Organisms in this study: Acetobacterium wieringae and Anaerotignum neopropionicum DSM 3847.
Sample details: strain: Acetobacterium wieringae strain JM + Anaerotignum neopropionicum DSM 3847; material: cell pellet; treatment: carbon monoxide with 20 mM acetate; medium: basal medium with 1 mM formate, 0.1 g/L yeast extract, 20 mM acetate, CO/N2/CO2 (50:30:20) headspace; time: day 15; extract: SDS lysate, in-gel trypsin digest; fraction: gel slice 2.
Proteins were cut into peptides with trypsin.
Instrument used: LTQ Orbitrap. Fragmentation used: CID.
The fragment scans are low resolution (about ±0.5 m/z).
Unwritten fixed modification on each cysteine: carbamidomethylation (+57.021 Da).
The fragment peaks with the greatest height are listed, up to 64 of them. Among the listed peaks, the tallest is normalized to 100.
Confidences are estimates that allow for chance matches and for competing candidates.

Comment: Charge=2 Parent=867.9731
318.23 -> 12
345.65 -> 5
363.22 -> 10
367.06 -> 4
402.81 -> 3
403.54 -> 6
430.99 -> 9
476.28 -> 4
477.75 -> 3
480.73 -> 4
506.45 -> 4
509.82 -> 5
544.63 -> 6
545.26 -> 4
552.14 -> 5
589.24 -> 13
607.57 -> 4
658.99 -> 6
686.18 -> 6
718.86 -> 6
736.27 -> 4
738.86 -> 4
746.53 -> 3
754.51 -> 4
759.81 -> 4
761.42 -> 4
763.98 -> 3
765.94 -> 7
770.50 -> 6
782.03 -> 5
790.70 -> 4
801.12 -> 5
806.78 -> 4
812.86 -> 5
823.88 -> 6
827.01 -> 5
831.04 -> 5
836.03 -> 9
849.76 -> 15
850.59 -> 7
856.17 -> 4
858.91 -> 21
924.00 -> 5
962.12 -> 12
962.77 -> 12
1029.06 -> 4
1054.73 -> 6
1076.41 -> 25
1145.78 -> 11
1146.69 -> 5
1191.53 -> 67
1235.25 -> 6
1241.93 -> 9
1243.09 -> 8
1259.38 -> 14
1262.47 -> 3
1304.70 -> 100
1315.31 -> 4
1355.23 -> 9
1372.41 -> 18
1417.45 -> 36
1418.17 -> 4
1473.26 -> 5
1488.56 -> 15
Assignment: M[Oxidation]VAILDNPYILITDK - 99%
Mods: oxidation on M1 | Elemental formula: C79H131N17O24S | Calculated monoisotopic mass: 1733.9274 Da | Precursor error: +2.5 ppm | Explained intensity: 56% | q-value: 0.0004 | From protein: Chaperonin GroEL (groL, A0A1F2PEH1) | Observed mass: 1733.932 Da
Fragment ions:
b3	318.23
y3	363.22
b4	430.99
y4	476.28
y5	589.24
p-H2O^2+	858.91
y8	962.12
y9	1076.41
y10	1191.53
b11	1259.38
y11	1304.70
b12	1372.41
y12	1417.45
y13	1488.56